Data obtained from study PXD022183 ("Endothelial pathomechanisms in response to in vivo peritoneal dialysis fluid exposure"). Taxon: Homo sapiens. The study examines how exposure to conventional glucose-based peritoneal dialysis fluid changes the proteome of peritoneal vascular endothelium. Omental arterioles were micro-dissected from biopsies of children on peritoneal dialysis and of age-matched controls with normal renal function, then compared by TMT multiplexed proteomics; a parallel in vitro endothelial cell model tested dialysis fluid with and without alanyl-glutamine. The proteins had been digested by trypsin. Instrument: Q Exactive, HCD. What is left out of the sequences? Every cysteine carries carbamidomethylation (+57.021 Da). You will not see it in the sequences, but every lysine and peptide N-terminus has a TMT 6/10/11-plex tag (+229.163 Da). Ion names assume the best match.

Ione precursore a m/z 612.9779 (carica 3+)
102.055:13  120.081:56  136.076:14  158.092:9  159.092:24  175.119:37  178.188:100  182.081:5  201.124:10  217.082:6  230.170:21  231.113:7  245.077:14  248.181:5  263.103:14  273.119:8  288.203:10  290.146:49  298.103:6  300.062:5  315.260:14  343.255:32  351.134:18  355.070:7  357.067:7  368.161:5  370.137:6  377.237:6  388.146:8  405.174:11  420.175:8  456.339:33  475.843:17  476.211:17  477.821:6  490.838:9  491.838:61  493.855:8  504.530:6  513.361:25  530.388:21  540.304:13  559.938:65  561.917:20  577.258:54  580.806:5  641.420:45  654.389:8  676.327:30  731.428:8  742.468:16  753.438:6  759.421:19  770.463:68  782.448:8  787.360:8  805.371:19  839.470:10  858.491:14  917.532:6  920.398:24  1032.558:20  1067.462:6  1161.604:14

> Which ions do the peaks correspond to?
175.12 y1+ +R, 290.15 y2+ +D, 405.17 y3+ +D, 476.21 y4+ +A, 577.26 y5+ +T, 676.33 y6+ +V, 805.37 y7+ +E, 920.40 y8+ +D, 1067.46 y9+ +F, 343.26 b1+ +I, 456.34 b2+ +L, 513.36 b3+ +G, 641.42 b4+ +Q, 770.46 b5+ +E, 917.53 b6+ +F, 1032.56 b7+ +D, 1161.60 b8+ +E, 158.09 y1-NH3+, 273.12 y2-NH3+, 388.15 y3-NH3+, 787.36 y7-H2O+, 753.44 b5-NH3+, 315.26 a1+, 742.47 a5+, 201.12 internal-VT, 217.08 internal-DE-CO, 245.08 internal-DE, 263.10 internal-FD, 102.06 imm(E), 120.08 imm(F), 230.17 intact tag

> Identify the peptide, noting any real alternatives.
ILGQEFDEVTADDR - firm

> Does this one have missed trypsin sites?
There are none.

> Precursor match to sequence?
Calc. m/z 612.9774, error +0.8 ppm.